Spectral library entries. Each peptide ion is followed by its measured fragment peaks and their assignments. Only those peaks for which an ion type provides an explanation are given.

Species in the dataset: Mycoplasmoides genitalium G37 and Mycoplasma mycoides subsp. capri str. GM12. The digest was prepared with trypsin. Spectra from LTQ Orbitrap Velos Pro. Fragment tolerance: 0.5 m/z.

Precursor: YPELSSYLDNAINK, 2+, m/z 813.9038
-----
mz = 559.3; rel = 27; id = y5
mz = 674.3; rel = 24; id = y6
mz = 787.4; rel = 44; id = y7
mz = 950.5; rel = 37; id = y8
mz = 1037.5; rel = 46; id = y9
mz = 1068.5; rel = 33; id = b9
mz = 1124.6; rel = 100; id = y10
mz = 1237.7; rel = 39; id = y11
mz = 1366.8; rel = 36; id = y12
mz = 1463.9; rel = 61; id = y13
-----
Confidence in the match: 99%